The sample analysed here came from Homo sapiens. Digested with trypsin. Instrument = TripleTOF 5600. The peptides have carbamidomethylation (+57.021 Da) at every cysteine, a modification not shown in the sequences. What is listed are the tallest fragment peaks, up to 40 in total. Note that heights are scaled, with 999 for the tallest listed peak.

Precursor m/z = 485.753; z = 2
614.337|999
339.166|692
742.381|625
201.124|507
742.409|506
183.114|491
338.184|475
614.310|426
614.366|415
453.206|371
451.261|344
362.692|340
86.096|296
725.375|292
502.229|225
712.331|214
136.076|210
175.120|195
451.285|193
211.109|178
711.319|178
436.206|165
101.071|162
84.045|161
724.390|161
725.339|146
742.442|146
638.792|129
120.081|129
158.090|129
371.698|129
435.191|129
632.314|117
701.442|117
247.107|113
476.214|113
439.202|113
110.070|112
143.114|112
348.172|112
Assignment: EVQYLYR (99%)
Modifications: none
Theoretical neutral mass: 969.4920 Da
Protein: Probable ATP-dependent RNA helicase DDX10 (DDX10, Q13206)
Precursor neutral mass: 969.491 Da
Residues the ladder does not order: E1-V2
What each peak is:
ion	m/z
imm(E-H2O)	84.05
imm(L/I)	86.10
imm(Q)	101.07
imm(Y)	136.08
y1-NH3	158.09
y1	175.12
a2	201.12
b2-H2O	211.11
y2	338.18
b3-H2O	339.17
y5++	371.70
y3	451.26
b4-H2O	502.23
y4	614.34
y5-NH3	725.38
y5	742.38